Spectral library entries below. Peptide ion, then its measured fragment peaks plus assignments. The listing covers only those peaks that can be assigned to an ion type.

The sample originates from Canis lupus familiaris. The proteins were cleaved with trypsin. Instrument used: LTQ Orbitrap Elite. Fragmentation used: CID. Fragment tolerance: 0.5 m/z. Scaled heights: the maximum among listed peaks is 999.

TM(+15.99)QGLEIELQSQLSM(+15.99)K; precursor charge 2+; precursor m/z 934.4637
381.19; I=333 <y3>
547.24; I=294 <b5>
658.21; I=252 <b6-H2O>
676.36; I=316 <b6>
709.38; I=999 <y6>
789.52; I=555 <b7>
790.47; I=257 <b7 isotope>
837.38; I=717 <y7>
918.40; I=623 <b8>
950.62; I=474 <y8>
1013.53; I=511 <b9-H2O>
1031.51; I=308 <b9>
1079.59; I=869 <y9>
1080.56; I=475 <y9 isotope>
1159.51; I=554 <b10>
1192.62; I=780 <y10>
1246.58; I=407 <b11>
1321.75; I=509 <y11>
1322.63; I=484 <y11 isotope>
1374.82; I=373 <b12>
1434.80; I=282 <y12>
1487.82; I=587 <b13>
Estimated confidence: 99%